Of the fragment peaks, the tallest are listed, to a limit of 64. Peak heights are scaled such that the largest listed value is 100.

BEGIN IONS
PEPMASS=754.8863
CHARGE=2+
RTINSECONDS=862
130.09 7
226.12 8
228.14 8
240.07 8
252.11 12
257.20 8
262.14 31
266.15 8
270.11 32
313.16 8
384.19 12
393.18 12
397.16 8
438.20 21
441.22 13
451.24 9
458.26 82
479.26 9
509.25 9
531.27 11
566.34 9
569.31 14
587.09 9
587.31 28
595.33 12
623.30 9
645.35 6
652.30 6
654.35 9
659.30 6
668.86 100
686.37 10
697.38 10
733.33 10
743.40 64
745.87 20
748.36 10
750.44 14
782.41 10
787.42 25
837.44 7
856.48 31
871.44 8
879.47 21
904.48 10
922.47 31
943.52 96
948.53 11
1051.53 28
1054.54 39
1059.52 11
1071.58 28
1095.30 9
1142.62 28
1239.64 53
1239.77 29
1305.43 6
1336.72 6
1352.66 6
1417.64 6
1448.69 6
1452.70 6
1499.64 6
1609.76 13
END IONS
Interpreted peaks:
- 262.14: y2 +DK
- 458.26: y4 +PV
- 587.31: y5 +E
- 686.37: y6 +V
- 743.40: y7 +G
- 856.48: y8 +L
- 943.52: y9 +S
- 1071.58: y10 +Q
- 1142.62: y11 +A
- 1239.64: y12 +P
- 1336.72: y13 +P
- 668.86: y13(2+)
- 697.38: y14(2+) +G
- 270.11: b3 +DGP
- 438.20: b5 +PA
- 922.47: b10
- 1051.53: b11 +E
- 130.09: y1-NH3
- 441.22: y4-NH3
- 569.31: y5-H2O
- 1054.54: y10-NH3
- 748.36: b8-H2O
- 904.48: b10-H2O
- 745.87: precursor-H2O(2+)
- 266.15: PPA internal
- 384.19: PAQS internal
Best match: DGPPAQSLGVEPVDK (99%)
PTMs: none | Calculated monoisotopic mass: 1507.7518 Da | Matched intensity: 68% | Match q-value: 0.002 | Measured neutral mass: 1507.758 Da

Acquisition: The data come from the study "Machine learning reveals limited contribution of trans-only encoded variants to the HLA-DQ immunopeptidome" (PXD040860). The origin of the sample is Homo sapiens. Recorded for this sample: run type: fraction series; strain: IHW09093; material: HLA-homozygous B lymphoblastoid cells; medium: RPMI with 15% fetal bovine serum and sodium pyruvate; extract: HLA-DQ-bound peptides (SPVL3 antibody affinity eluate); fraction: RP-HPLC fraction 18. Prep note: protease digestion skipped. MS instrument: TripleTOF 5600.